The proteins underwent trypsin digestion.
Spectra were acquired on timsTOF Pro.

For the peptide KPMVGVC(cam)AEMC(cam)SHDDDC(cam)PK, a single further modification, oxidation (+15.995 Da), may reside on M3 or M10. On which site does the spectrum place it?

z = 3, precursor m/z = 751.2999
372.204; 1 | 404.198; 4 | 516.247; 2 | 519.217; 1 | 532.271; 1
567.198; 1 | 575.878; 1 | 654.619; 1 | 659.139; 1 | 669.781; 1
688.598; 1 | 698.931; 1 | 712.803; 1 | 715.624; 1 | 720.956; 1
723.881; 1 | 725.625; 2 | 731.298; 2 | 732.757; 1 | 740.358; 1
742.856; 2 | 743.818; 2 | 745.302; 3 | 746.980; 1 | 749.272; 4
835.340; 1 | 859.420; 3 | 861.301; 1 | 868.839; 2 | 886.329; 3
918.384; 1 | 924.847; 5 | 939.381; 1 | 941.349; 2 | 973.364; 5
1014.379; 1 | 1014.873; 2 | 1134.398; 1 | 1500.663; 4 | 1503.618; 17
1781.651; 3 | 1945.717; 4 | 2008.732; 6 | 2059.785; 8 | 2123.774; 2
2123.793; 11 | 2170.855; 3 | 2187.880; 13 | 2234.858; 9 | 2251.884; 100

Evidence: y12 2+ at 732.757 and b8 at 859.420. Fits M3. Does not fit M10. M3 is the site: KPM(ox)VGVC(cam)AEMC(cam)SHDDDC(cam)PK.

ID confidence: fairly high
What each peak is:
  404.198 y3
  519.217 y4
  567.198 y9 2+
  732.757 y12 2+
  745.302 parent-H2O 3+
  749.272 y6
  859.420 b8
  886.329 y7
  924.847 b16 2+
  973.364 y8
  1503.618 b13
  2008.732 b17
  2059.785 y18-CH4SO
  2123.793 y18
  2251.884 parent